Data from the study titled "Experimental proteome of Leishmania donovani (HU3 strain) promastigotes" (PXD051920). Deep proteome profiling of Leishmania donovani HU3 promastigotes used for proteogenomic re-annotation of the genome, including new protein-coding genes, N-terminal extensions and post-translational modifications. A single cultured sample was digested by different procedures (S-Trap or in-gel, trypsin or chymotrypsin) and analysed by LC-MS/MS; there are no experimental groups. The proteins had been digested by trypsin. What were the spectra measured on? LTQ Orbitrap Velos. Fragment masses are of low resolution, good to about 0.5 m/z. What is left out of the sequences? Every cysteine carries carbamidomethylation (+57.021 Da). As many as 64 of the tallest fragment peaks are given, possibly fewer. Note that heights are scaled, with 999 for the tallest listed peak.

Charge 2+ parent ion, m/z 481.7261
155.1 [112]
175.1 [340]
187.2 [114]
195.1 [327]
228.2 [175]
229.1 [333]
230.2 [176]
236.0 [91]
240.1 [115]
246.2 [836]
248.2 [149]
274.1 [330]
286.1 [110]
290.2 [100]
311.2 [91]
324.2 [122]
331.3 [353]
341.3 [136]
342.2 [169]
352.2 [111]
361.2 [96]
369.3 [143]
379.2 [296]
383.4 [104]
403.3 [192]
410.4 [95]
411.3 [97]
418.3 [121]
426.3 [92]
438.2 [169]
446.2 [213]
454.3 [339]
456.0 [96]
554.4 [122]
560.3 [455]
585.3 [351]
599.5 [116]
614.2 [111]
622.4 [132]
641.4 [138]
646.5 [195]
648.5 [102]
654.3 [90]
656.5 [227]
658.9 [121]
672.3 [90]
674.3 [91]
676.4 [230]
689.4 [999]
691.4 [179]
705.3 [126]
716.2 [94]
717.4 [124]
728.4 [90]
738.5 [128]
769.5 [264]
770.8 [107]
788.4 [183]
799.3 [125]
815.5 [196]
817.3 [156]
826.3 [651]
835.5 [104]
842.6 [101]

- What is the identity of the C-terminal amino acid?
  Arginine, symbol R.

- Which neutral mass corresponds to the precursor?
  Subtract 1.00728 from the m/z and multiply the result by 2: 961.438 Da.

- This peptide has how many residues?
  The peptide is 8 residues long.

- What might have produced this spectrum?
  CIENDGVR [firm]

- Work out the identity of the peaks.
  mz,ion
175.1,y1
331.3,y3
446.2,y4
560.3,y5
689.4,y6
403.3,b3
788.4,b7
614.2,b5-H2O
246.2,a2
274.1,b2 or y2
672.3,b6-NH3 or y6-NH3